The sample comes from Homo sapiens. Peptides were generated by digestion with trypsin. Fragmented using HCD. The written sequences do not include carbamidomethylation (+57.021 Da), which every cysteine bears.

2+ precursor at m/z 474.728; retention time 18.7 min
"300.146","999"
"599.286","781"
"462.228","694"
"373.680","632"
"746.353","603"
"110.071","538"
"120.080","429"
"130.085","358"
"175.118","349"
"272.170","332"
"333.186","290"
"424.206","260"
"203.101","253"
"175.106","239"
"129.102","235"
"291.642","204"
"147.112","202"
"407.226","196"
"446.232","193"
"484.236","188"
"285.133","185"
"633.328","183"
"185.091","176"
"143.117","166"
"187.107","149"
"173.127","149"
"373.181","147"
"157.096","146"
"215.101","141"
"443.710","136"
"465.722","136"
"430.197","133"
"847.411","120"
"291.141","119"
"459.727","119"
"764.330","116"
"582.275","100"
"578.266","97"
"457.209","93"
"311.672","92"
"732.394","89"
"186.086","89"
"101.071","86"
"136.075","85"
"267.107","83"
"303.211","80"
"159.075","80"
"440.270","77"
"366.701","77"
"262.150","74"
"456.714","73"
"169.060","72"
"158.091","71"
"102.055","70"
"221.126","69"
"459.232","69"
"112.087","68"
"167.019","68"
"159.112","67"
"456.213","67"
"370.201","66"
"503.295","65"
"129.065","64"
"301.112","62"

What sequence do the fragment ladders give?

Since the precursor at m/z 474.728 has charge 2+, its neutral mass is 947.441 Da.

y ladder, read from the C-terminal end, beginning with water plus a proton (19.018):
y1 175.118: +156.100 = R
y2 262.150: +87.032 = S
y3 333.186: +71.036 = A
y4 462.228: +129.042 = E
y5 599.286: +137.058 = H
y6 746.353: +147.067 = F
Intact peptide (MH+) less the final y ion: 202.10 = possibly A + M, or T + T

Together the steps give <gap 202.10>FHEASR, with each open stretch written as its mass.

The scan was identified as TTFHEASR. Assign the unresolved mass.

202.10: TT, 202.095 by calculation
Peptide mass: 947.446 Da (calculated).

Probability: 0.99
Peak identities: 102.055 imm E; 110.071 imm H; 112.087 imm R-NH3; 120.080 imm F; 158.091 y1-NH3; 159.075 int AS; 175.106 a2; 175.118 y1; 185.091 b2-H2O; 203.101 b2; 262.150 y2; 267.107 int HE; 285.133 int FH; 291.141 y5-H2O(2+); 300.146 y5(2+); 333.186 y3; 373.680 y6(2+); 424.206 y7(2+); 462.228 y4; 465.722 precursor-H2O(2+); 599.286 y5; 746.353 y6